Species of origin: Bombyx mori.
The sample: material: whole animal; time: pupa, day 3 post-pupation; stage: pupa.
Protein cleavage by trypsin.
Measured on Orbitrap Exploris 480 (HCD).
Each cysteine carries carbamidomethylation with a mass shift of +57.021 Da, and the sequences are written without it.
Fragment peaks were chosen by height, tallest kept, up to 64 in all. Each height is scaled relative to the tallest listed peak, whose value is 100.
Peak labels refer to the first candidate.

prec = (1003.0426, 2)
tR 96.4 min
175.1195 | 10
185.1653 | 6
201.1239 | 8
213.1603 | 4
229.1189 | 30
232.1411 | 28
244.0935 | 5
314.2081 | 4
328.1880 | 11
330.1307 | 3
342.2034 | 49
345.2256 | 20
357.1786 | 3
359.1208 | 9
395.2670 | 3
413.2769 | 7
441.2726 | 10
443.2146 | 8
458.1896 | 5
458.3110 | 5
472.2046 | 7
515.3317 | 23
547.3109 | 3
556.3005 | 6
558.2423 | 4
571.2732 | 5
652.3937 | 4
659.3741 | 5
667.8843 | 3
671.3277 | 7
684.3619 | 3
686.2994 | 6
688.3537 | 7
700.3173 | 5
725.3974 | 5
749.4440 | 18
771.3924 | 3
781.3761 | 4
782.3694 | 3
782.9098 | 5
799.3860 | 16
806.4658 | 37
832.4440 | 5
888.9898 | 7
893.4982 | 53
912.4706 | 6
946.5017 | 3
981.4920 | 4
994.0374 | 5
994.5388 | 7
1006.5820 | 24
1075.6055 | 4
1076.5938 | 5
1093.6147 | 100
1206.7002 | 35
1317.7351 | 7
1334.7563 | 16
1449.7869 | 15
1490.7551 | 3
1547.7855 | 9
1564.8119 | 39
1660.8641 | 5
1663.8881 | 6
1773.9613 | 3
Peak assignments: [(175.12, "y1+ +R"), (232.14, "y2+ +G"), (345.23, "y3+ +I"), (458.31, "y4+ +I"), (515.33, "y5+ +G"), (652.39, "y6+ +H"), (749.44, "y7+ +P"), (806.47, "y8+ +G"), (893.50, "y9+ +S"), (1006.58, "y10+ +L"), (1093.61, "y11+ +S"), (547.31, "y11++"), (1206.70, "y12+ +I"), (1334.76, "y13+ +Q"), (667.88, "y13++"), (1449.79, "y14+ +D"), (725.40, "y14++"), (1564.81, "y15+ +D"), (782.91, "y15++"), (1663.89, "y16+ +V"), (832.44, "y16++"), (888.99, "y17++ +L"), (946.50, "y18++ +D"), (229.12, "b2+ +ID"), (342.20, "b3+ +L"), (441.27, "b4+ +V"), (556.30, "b5+ +D"), (671.33, "b6+ +D"), (799.39, "b7+ +Q"), (912.47, "b8+ +I"), (1490.76, "b14+"), (1547.79, "b15+ +G"), (1660.86, "b16+ +I"), (1075.61, "y11-H2O+"), (1076.59, "y11-NH3+"), (1317.74, "y13-NH3+"), (659.37, "y13-NH3++"), (781.38, "b7-H2O+"), (981.49, "b9-H2O+"), (201.12, "a2+"), (314.21, "a3+"), (413.28, "a4+"), (771.39, "a7+"), (994.04, "precursor-H2O++"), (994.54, "precursor-NH3++"), (185.17, "int(LV-CO)"), (213.16, "int(LV)"), (244.09, "int(DQ)"), (328.19, "int(DLV)"), (330.13, "int(VDD)"), (357.18, "int(DQI)"), (359.12, "int(DDQ)"), (443.21, "int(DLVD)"), (458.19, "int(VDDQ)"), (472.20, "int(DDQI)")]
Best hit: IDLVDDQISLSGPHGIIGR (confidence 99%)
PTMs: none
Formula: C87H145N25O29
Measured neutral mass: 2004.071 Da